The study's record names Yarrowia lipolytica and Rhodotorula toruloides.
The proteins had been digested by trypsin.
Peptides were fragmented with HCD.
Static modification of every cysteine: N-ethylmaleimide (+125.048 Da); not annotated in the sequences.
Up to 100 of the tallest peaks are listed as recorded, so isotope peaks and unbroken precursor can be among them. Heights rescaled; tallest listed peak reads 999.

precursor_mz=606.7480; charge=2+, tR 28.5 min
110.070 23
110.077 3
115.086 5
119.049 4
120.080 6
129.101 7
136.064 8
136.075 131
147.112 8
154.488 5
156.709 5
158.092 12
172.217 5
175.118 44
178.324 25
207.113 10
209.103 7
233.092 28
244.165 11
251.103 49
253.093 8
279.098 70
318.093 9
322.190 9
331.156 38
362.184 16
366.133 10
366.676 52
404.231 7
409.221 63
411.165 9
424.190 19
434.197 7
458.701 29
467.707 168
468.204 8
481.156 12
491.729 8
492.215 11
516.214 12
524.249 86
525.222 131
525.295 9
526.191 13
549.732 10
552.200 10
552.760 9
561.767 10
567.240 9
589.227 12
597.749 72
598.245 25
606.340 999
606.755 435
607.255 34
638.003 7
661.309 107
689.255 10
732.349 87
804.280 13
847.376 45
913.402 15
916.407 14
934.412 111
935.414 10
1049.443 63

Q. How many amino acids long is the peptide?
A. 10 residues in total.

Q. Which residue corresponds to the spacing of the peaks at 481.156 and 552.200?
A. Between the peaks lies a gap of 71.044, matching alanine (A), for which the residue mass is 71.037.

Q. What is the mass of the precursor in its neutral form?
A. 1211.481 Da, i.e. (m/z − 1.00728) × 2.

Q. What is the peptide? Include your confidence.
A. YDSDAHDSFR
Confidence in the match: almost certain, 99%

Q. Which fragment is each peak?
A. precursor++ (606.76), y8++ (467.71), y9++ (525.22), imm. Y (136.08), y8 (934.41), y5 (661.31), y6 (732.35), y4 (524.25), precursor-H2O++ (597.75), b2 (279.10), y3 (409.22), y9 (1049.44), y6++ (366.68), a2 (251.10), y7 (847.38), y1 (175.12), y5++ (331.16), precursor++ isotope (607.26), y8-H2O++ (458.70), precursor-H2O++ isotope (598.25), imm. H (110.07), y7++ (424.19), y8-H2O (916.41), b7 (804.28), y9-H2O++ (516.21), b4 (481.16), y1-NH3 (158.09), b3 (366.13), b6 (689.26), b5 (552.20), y8 isotope (935.41), int(SDAH) (411.17), y2 (322.19), int(DSD) (318.09), int(HD) (253.09), y8++ isotope (468.20), int(AH) (209.10), imm. F (120.08)

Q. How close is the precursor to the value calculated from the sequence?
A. Calculation gives m/z 606.7494, hence an error of -2.4 ppm.

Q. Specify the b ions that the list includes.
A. b2, b3, b4, b5, b6 and b7.

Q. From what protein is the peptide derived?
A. RNB domain-containing protein (FGENESH: predicted gene_3.87, A0A0K3CB78, Rhodotorula toruloides), residues 593 to 602.

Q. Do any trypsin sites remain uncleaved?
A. No.